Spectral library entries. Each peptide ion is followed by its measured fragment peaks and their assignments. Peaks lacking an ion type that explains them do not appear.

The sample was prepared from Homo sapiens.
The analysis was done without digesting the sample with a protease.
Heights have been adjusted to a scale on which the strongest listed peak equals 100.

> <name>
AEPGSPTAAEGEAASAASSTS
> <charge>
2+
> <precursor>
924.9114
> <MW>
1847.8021
173.093 / 16% a(2); 189.087 / 69% y(2)-H2O; 201.087 / 24% b(2); 207.098 / 55% y(2); 242.113 / 80% int(PGS); 258.108 / 74% int(AEG); 276.119 / 19% y(3)-H2O; 424.184 / 15% b(5)-H2O
442.194 / 63% b(5); 640.292 / 14% b(7); 693.313 / 26% b(8)-H2O; 711.329 / 73% b(8); 782.375 / 34% b(9); 911.410 / 23% b(10); 968.426 / 35% b(11); 1168.515 / 28% b(13)
1239.551 / 74% b(14); 1308.562 / 75% b(15)-H2O; 1379.601 / 100% b(16)-H2O
Est. probability: 0.99